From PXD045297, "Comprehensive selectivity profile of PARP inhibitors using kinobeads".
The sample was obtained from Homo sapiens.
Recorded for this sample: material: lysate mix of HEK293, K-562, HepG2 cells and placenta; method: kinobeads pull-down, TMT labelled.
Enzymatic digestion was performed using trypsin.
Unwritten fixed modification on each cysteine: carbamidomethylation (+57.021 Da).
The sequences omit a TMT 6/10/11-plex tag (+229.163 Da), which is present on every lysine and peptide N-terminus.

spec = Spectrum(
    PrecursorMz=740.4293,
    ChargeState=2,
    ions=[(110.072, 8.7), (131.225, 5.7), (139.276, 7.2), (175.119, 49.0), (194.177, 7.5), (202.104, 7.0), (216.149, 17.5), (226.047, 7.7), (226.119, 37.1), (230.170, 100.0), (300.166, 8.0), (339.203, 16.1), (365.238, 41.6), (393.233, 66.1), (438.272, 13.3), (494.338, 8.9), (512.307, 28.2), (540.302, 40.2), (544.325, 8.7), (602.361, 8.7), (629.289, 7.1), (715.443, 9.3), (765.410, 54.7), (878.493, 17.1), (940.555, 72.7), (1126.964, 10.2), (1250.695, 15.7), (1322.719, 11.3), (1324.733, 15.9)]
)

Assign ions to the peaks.
y1 175.119
PQ internal 226.119
cleaved tag 230.170
y3-NH3 300.166
PQI internal 339.203
a1 365.238
b1 393.233
PQIV internal 438.272
a2 512.307
b2 540.302
y6 602.361
y7 715.443
b4 765.410
b5 878.493
y9 940.555

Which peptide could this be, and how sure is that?
YFPQIVSVAAR (0.99)

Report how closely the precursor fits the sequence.
Error -0.5 ppm vs. calculated m/z 740.4297.